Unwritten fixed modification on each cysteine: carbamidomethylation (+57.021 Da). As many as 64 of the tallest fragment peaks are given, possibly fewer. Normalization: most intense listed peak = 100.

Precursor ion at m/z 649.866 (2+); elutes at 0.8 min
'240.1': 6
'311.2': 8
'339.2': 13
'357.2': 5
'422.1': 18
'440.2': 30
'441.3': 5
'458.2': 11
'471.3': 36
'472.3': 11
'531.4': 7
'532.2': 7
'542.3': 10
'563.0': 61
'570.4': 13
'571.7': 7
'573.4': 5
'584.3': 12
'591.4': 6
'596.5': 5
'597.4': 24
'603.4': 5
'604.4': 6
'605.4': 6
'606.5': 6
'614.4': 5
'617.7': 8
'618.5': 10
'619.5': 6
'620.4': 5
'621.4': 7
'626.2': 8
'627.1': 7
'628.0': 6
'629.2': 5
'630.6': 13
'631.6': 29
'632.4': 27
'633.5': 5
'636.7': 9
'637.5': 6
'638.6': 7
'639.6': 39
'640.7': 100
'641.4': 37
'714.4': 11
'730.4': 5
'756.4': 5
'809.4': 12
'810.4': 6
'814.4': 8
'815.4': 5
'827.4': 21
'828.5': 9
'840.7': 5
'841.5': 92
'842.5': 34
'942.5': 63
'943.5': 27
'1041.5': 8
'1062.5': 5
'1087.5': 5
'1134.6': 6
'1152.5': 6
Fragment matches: 240.1: b3-H2O+, 339.2: b4-H2O+, 357.2: b4+, 440.2: b5-H2O+, 441.3: b5-H2O+ iso1, 458.2: b5+, 531.4: y5+, 563.0: y11-H2O++, 630.6: y6+, 640.7: parent-H2O++, 841.5: y8+, 842.5: y8+ iso1, 942.5: y9+, 943.5: y9+ iso1, 1041.5: y10+, 1134.6: b12-H2O+, 1152.5: b12+
Shortlist: {"VGTVTPNVAE(me)AVK": "very likely, 85%", "another sequence or form": "long shot, 15%"}
Formula: C57H99N15O19
Order not fixed by the main ion series: V1-T3, P6-N7, A9-V12

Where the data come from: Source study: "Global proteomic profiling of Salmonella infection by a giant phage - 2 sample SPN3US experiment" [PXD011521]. The peptides come from proteins digested with trypsin. Analysis was carried out on LTQ Orbitrap Velos. The fragment scans are low resolution (about ±0.5 m/z).